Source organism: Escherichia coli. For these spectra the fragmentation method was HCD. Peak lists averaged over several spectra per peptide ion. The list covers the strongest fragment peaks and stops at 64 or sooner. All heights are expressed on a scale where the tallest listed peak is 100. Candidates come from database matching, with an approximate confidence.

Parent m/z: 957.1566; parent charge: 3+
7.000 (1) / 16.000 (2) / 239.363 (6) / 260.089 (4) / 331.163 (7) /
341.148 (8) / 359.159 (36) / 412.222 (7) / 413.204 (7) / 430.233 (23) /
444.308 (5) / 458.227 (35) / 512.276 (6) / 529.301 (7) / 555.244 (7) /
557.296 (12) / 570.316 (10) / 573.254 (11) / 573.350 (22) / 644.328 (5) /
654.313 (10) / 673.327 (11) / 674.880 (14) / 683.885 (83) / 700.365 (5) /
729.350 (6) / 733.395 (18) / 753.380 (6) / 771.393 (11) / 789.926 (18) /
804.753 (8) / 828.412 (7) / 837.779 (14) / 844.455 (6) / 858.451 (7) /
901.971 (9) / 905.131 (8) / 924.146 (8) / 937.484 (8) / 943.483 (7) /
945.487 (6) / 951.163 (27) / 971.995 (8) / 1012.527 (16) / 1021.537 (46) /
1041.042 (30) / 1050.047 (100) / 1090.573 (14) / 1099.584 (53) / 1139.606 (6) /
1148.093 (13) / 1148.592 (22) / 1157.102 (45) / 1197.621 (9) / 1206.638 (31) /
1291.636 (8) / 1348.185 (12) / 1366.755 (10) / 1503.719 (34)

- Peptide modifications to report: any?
  No, nothing to report.

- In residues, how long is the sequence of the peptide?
  It has 28 residues.

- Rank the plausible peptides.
  VGSDVVDVGPAASHPDARPVSPADEIRR
Chance of being right: 99%
Other possibilities: -

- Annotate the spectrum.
  260.089: internal GSD
331.163: a4
341.148: b4-H2O
359.159: b4
430.233: a5
444.308: y3
458.227: b5
529.301: a6
557.296: b6
570.316: y10^2
573.350: y4
654.313: b7-H2O
674.880: y12-H2O^2
683.885: y12^2
753.380: b8-H2O
771.393: b8
789.926: y14^2
828.412: b9
858.451: y15^2
901.971: y16^2
905.131: y26^3
924.146: y27^3
937.484: y17^2
951.163: prec-H2O^3
1012.527: y19-H2O^2
1021.537: y19^2
1041.042: y20-H2O^2
1050.047: y20^2
1090.573: y21-H2O^2
1099.584: y21^2
1148.093: y22-H2O^2
1148.592: y22-NH3^2
1157.102: y22^2
1197.621: y23-H2O^2
1206.638: y23^2
1291.636: b14
1348.185: b27^2
1366.755: y12
1503.719: b16